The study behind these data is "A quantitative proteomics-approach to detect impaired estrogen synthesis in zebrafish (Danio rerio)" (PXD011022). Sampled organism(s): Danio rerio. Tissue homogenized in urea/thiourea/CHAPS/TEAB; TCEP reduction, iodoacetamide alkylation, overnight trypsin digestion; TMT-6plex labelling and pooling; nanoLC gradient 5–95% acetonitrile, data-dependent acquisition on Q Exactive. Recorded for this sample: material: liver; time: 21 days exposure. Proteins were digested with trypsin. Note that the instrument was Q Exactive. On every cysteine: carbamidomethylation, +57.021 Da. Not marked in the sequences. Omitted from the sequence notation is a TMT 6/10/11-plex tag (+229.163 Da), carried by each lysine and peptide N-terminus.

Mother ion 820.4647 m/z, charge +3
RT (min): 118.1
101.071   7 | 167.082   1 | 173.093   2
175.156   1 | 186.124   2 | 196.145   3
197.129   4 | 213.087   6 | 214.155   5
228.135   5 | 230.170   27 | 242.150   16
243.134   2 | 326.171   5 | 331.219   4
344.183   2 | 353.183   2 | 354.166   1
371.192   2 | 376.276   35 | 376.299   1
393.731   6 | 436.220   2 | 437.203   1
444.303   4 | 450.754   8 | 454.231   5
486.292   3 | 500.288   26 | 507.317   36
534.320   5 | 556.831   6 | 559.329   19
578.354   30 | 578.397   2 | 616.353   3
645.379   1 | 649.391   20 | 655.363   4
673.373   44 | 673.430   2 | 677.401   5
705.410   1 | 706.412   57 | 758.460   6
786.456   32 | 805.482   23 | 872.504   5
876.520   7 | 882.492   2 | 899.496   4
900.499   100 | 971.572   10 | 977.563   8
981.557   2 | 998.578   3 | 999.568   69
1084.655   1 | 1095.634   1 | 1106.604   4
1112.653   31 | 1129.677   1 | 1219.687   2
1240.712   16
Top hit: TLDGGLNVIQLETAVGAAMK
Match confidence: 0.99
Modified residues: only the fixed ones; Formula: C102[13C]8H189N25[15N]2O33S; Matched intensity: 87%; Backbone bonds with an ion: 19 of 19; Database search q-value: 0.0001; From protein: UTP--glucose-1-phosphate uridylyltransferase (ugp2a, A0A8M2B230); Measured neutral mass: 2458.372 Da
What each peak is:
101.071 → Imm-Q
173.093 → TA internal
214.155 → IQ-CO internal
228.135 → LN internal
230.170 → intact tag
242.150 → IQ internal
243.134 → LE internal
326.171 → LET-H2O internal
331.219 → b1
344.183 → LET internal
353.183 → QLE-H2O internal
371.192 → QLE internal
376.276 → y1
444.303 → b2
507.317 → y2
559.329 → b3
578.354 → y3
616.353 → b4
645.379 → a5
649.391 → y4
655.363 → b5-H2O
673.373 → b5
706.412 → y5
758.460 → a6
786.456 → b6
805.482 → y6
872.504 → a7
876.520 → y7
882.492 → b7-H2O
900.499 → b7
971.572 → a8
977.563 → y8
981.557 → b8-H2O
999.568 → b8
1084.655 → a9
1095.634 → b9-NH3
1106.604 → y9
1112.653 → b9
1219.687 → y10
1240.712 → b10